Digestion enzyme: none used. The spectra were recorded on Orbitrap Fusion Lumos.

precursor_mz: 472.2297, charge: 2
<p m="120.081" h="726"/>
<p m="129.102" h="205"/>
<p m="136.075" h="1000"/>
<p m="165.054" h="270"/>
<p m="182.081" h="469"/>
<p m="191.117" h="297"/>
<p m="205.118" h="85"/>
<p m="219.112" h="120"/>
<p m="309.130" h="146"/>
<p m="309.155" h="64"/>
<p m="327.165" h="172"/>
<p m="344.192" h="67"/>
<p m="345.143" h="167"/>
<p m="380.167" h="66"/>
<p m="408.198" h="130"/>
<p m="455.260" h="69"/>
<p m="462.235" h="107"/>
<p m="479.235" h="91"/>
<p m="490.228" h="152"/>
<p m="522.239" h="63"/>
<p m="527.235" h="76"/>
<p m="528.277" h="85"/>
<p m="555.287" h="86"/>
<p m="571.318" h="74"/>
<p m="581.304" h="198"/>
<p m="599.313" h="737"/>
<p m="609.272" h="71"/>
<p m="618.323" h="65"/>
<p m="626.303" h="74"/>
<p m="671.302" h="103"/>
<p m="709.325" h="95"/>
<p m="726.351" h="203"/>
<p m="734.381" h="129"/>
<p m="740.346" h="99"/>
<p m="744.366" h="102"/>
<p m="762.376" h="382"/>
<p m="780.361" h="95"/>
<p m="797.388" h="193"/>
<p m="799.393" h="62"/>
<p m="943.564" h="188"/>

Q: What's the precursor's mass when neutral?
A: Result 942.445 Da; calc: (m/z − 1.00728) × 2.

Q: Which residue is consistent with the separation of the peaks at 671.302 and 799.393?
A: It works out to 128.091, which fits lysine (K) (residue mass 128.095).

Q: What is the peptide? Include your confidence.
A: SGKPGTAYY [0.99]

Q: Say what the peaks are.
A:
136.075,imm(Y)
182.081,y1
327.165,internal-PGTA
345.143,y2
490.228,internal-PGTAY
528.277,b6
571.318,a7
581.304,b7-H2O
599.313,b7
671.302,y6
734.381,a8
744.366,b8-H2O
762.376,b8
799.393,y7